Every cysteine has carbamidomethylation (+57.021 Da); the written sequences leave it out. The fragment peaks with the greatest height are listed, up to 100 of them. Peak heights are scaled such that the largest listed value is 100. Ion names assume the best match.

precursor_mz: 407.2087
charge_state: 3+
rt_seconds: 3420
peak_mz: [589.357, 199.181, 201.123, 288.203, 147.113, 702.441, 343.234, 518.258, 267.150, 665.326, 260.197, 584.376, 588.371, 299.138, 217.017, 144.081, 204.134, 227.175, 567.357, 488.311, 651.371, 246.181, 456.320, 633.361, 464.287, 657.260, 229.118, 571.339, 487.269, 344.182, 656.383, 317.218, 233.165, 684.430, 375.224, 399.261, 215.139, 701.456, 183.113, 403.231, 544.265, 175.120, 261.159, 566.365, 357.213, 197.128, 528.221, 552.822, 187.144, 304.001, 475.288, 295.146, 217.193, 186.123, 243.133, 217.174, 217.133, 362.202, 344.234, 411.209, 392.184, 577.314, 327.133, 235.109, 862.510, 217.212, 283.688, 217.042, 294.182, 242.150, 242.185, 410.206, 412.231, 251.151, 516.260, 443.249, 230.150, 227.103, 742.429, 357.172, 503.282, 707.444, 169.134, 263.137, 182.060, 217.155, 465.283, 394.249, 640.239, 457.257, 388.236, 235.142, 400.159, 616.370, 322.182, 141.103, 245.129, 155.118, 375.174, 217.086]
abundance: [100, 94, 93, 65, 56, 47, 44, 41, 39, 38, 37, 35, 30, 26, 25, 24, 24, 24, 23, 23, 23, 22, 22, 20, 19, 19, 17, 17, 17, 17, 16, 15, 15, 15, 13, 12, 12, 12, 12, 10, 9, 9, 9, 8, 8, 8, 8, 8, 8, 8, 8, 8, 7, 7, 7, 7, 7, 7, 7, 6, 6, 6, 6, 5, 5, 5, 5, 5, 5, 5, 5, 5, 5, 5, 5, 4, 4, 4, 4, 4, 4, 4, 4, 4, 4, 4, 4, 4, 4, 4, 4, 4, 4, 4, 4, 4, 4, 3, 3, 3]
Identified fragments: 147.113 -> y1; 204.134 -> y2; 317.218 -> y3; 464.287 -> y4; 400.159 -> b3; 528.221 -> b4; 657.260 -> b5; 186.123 -> y2-H2O; 640.239 -> b5-NH3; 235.109 -> a2
Candidate sequences:
1) DFHQEVFLGK: 90%
Modifications: none
Chemical formula: C57H82N14O16
Calculated mass: 1218.6033 Da
Error: +0.8 ppm
Matched intensity: 10%
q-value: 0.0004
Protein's organism: Bos taurus

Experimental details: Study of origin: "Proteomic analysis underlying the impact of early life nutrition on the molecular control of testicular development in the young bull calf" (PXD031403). The sample material stems from Bos taurus. Peptides were produced with trypsin as the protease. Note that the data were acquired on Q Exactive with HCD fragmentation.